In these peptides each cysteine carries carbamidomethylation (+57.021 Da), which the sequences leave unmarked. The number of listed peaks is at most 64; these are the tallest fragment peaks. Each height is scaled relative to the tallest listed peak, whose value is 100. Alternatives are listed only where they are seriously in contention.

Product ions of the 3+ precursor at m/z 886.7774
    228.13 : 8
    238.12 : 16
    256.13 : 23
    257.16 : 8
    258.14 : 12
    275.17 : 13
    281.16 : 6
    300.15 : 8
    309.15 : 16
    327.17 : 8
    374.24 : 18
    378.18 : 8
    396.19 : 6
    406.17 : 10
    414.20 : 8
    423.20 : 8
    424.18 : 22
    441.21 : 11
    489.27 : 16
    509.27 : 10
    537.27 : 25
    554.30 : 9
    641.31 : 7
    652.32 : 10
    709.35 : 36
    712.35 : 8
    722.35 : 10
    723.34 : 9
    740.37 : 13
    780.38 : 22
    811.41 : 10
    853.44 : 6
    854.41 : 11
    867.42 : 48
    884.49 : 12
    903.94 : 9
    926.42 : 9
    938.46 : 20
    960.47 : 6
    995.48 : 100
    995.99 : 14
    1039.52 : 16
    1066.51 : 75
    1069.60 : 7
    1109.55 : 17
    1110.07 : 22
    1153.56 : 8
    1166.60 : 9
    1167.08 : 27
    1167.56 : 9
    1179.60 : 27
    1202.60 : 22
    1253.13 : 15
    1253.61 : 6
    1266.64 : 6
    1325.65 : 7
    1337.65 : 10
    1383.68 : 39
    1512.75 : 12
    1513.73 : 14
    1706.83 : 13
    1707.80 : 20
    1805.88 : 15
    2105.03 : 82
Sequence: GPTANIDAIVGHEGFLAGASAGYDVQK
Reliability: 0.99
Chemical formula: C117H180N32O39; Error: +0.7 ppm; Share of listed intensity explained: 70%; Bonds covered: 19 of 26; Source protein: Mitochondrial outer membrane protein porin (SMACR_05582, A0A8S8ZFN7)
Peak labels: {"995.48": "y10", "2105.03": "y21", "1066.51": "y11", "867.42": "y8", "1383.68": "y14", "709.35": "y6", "1179.60": "y12", "537.27": "b6-17", "256.13": "b3", "780.38": "y7", "424.18": "b5-17", "938.46": "y9", "374.24": "y3", "1109.55": "y22(2+)", "238.12": "b3-18", "309.15": "b4-18", "489.27": "y4", "1805.88": "y18", "1706.83": "y17", "275.17": "y2", "258.14": "y2-17", "1512.75": "y15", "441.21": "b5", "652.32": "y5", "722.35": "b8-18", "723.34": "b8-17", "554.30": "b6", "327.17": "b4", "414.20": "int(ANID)", "423.20": "b5-18", "228.13": "a3", "300.15": "int(IDA)", "257.16": "y2-18", "853.44": "b9"}

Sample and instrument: Taxonomy: Sordaria macrospora. Conditions of this sample: strain: R19027 (wild type); genotype: wild type; genome: PRJNA391581; material: mycelium; time: 7 days; medium: BMM liquid medium; method: trypsin digestion, pH 8. Proteolysis: trypsin.